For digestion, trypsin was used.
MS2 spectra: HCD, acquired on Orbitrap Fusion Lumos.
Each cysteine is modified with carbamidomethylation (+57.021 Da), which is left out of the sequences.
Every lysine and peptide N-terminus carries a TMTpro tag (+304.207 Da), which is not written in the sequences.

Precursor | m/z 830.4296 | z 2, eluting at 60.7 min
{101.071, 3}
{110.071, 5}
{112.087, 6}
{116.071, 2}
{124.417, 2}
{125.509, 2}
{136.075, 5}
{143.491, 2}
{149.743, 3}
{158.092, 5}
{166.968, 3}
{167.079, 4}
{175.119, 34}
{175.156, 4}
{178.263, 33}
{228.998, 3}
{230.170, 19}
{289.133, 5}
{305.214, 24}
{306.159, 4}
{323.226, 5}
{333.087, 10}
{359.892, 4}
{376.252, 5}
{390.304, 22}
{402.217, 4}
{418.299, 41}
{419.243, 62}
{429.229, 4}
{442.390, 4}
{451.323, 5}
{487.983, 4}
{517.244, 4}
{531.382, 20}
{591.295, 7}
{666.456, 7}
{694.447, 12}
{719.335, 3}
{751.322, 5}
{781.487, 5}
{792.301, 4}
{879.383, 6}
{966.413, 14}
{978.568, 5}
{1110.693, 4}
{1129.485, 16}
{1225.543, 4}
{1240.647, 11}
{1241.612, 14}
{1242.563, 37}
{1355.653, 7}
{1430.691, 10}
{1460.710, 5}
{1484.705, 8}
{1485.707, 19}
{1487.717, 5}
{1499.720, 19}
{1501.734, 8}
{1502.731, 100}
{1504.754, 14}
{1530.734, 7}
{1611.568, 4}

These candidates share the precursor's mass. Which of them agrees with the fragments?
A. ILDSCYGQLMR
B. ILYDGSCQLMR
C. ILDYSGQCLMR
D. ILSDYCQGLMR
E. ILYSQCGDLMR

ILYSQCGDLMR, candidate E. b and y ions matched: 8 for A, 10 for B, 8 for C, 8 for D and 14 for E.

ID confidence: firm
Annotated peaks: y(3) (419.243); b(1) (418.299); y(10) (1242.563); y(1) (175.119); intact tag (305.214); a(1) (390.304); b(2) (531.382); y(9) (1129.485); b(8) (1241.612); y(8) (966.413); b(3) (694.447); CGD internal (333.087); a(3) (666.456); y(5) (591.295); y(7) (879.383); imm(R-NH3) (112.087); y(6) (751.322); imm(Y) (136.075); y(2)-NH3 (289.133); b(4) (781.487); y(1)-NH3 (158.092); y(4)-NH3 (517.244); y(10)-NH3 (1225.543); y(2) (306.159); y(3)-NH3 (402.217); imm(Q) (101.071)